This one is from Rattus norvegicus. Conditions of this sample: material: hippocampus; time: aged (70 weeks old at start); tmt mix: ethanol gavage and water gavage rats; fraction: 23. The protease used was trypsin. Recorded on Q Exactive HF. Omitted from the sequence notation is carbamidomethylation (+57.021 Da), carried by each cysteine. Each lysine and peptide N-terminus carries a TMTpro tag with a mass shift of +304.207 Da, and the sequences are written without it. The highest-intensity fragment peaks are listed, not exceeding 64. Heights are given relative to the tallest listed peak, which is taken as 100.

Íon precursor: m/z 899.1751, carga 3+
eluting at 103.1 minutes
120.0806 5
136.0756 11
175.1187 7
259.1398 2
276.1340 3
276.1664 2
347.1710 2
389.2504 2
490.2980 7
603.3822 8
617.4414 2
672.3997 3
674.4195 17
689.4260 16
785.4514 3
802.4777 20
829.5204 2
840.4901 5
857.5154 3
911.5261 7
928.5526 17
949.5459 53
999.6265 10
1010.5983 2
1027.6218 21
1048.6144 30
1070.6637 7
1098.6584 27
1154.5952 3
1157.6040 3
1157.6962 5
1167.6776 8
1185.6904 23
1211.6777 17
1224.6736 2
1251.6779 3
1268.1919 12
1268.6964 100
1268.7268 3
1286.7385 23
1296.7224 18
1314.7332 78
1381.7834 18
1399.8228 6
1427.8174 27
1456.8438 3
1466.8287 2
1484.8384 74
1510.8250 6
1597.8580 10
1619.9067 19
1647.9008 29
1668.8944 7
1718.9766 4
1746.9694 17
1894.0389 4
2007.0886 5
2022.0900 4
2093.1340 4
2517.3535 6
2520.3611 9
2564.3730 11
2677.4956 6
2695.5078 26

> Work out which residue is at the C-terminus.
Arginine, R.

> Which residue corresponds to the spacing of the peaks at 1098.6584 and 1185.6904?
With a residue mass of 87.0320, serine (S) matches the gap of 87.0320.

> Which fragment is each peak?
[(1268.70, "y11"), (1314.73, "b10"), (1484.84, "b12"), (949.55, "y8"), (1048.61, "y9"), (1647.90, "b13"), (1427.82, "b11"), (1098.66, "b8"), (2695.51, "prec"), (1185.69, "b9"), (1286.74, "a10"), (1027.62, "b7"), (802.48, "y7"), (1619.91, "a13"), (1296.72, "b10-H2O"), (1381.78, "y12"), (1746.97, "b14"), (1211.68, "y10"), (674.42, "y6"), (928.55, "b6"), (689.43, "b3"), (136.08, "immonium Y"), (999.63, "a7"), (1597.86, "y14"), (603.38, "y5"), (1167.68, "b9-H2O"), (490.30, "y4"), (1668.89, "y15"), (175.12, "y1"), (1070.66, "a8"), (911.53, "b6-NH3"), (1399.82, "a11"), (1510.83, "y13"), (2007.09, "y19"), (1157.70, "a9"), (120.08, "immonium F"), (840.49, "b5-NH3"), (2022.09, "b16"), (1894.04, "b15"), (1718.98, "a14"), (2093.13, "b17"), (1251.68, "y11-NH3"), (785.45, "y7-NH3"), (857.52, "b5"), (672.40, "b3-NH3"), (276.13, "int(FQ)"), (1456.84, "a12"), (389.25, "y3"), (276.17, "y2"), (1010.60, "b7-NH3"), (829.52, "a5"), (1466.83, "b12-H2O"), (347.17, "int(FQA)"), (259.14, "y2-NH3")]

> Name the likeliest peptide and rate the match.
LRDPAAVASELGYVFQAITLTR (near certain)